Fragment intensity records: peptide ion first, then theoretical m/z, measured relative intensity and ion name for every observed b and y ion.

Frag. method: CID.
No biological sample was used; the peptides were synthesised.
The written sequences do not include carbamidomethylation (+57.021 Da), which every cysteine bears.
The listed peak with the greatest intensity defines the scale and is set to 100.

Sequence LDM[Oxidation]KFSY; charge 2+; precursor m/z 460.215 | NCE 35
182.081	100	y1
229.118	18	b2
269.113	14	y2
346.160	5	y5++
369.678	5	b6++
376.154	3	b3
403.673	6	y6++
416.182	6	y3
504.249	5	b4
544.277	11	y4
651.317	12	b5
691.312	49	y5
738.349	32	b6
806.339	27	y6

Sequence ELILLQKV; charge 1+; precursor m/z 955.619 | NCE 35
356.218	80	b3
374.240	30	y3
469.302	86	b4
487.324	34	y4
582.386	77	b5
600.408	49	y5
710.445	100	b6
713.492	25	y6
826.576	14	y7
838.540	81	b7

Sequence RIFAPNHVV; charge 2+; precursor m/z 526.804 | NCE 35
217.155	1	y2
354.214	1	y3
417.261	1	b3
418.730	91	b7++
468.257	100	y4
488.298	4	b4
565.309	2	y5
699.394	7	b6
836.453	7	b7

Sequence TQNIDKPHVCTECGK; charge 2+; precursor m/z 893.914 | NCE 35
344.156	9	b3
364.165	11	y3
457.241	14	b4
493.208	5	y4
544.237	1	y9++
572.267	22	b5
594.255	7	y5
608.284	7	y10++
665.798	1	y11++
700.362	6	b6
712.335	2	b12++
722.340	6	y12++
754.286	35	y6
779.361	23	y13++
792.351	6	b13++
797.415	3	b7
820.861	7	b14++
843.390	2	y14++
853.354	17	y7
934.474	9	b8
990.413	9	y8
1033.542	22	b9
1087.466	100	y9
1193.573	5	b10
1215.561	44	y10
1294.621	2	b11
1330.588	21	y11
1423.663	11	b12
1443.672	4	y12
1557.715	4	y13

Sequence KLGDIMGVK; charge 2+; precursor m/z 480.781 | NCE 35
147.113	4	y1
242.186	6	b2
303.203	5	y3
414.235	12	b4
416.733	1	y8++
434.243	5	y4
527.319	2	b5
547.327	23	y5
658.359	4	b6
662.354	4	y6
715.381	5	b7
719.376	87	y7
814.449	23	b8
832.460	100	y8

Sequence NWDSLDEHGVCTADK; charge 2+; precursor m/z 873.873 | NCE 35
262.140	6	y2
301.130	18	b2
333.177	8	y3
416.156	18	b3
434.225	16	y4
444.206	2	y8++
499.204	7	b8++
503.188	10	b4
508.727	6	y9++
527.715	2	b9++
566.240	5	y10++
577.249	7	b10++
594.255	57	y5
616.273	11	b5
622.782	1	y11++
657.264	11	b11++
666.298	92	y12++
693.324	23	y6
707.788	6	b12++
723.812	76	y13++
731.299	24	b6
743.307	10	b13++
750.345	100	y7
800.820	17	b14++
816.852	48	y14++
860.342	6	b7
887.404	61	y8
997.401	48	b8
1016.447	90	y9
1054.422	13	b9
1131.474	86	y10
1153.491	72	b10
1244.558	27	y11
1313.521	20	b11
1331.590	69	y12
1414.569	6	b12
1446.617	48	y13
1485.606	14	b13
1600.633	36	b14

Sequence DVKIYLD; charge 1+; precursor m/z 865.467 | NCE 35
343.198	7	b3
456.282	42	b4
523.276	3	y4
619.345	53	b5
651.371	16	y5
732.429	100	b6
750.440	35	y6

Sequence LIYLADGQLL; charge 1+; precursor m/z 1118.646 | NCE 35
390.239	1	b3
503.323	2	b4
545.293	1	y5
574.360	6	b5
616.330	6	y6
689.387	9	b6
729.414	5	y7
746.408	4	b7
874.467	50	b8
892.477	10	y8
987.551	100	b9

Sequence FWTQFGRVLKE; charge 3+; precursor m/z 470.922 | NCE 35
334.155	16	b2
424.753	3	y7++
488.782	4	y8++
539.306	100	y9++
632.353	27	b10++

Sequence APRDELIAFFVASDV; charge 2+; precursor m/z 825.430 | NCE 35
320.145	5	y3
325.198	1	b3
391.182	14	y4
440.225	2	b4
490.251	14	y5
507.274	7	b9++
569.268	4	b5
580.809	26	b10++
630.343	29	b11++
637.319	34	y6
665.861	27	b12++
682.352	13	b6
709.377	15	b13++
766.891	100	b14++
784.388	20	y7
789.912	2	y14++
795.436	65	b7
855.425	18	y8
866.473	43	b8
968.509	6	y9
1013.541	76	b9
1081.593	2	y10
1160.610	51	b10
1259.678	57	b11
1330.715	17	b12
1417.747	2	b13

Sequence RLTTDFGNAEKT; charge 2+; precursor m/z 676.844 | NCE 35
248.160	6	y2
270.192	2	b2
371.240	2	b3
377.203	2	y3
383.690	1	y7++
396.206	1	b7++
441.204	2	y8++
448.240	2	y4
453.227	4	b8++
472.288	5	b4
488.746	15	b9++
491.727	11	y9++
542.251	2	y10++
553.267	4	b10++
562.283	3	y5
587.315	57	b5
598.793	4	y11++
617.315	23	b11++
619.305	7	y6
734.383	14	b6
766.373	41	y7
791.405	8	b7
881.400	2	y8
905.448	20	b8
976.485	35	b9
982.448	2	y9
1105.527	100	b10
1196.579	1	y11
1233.622	3	b11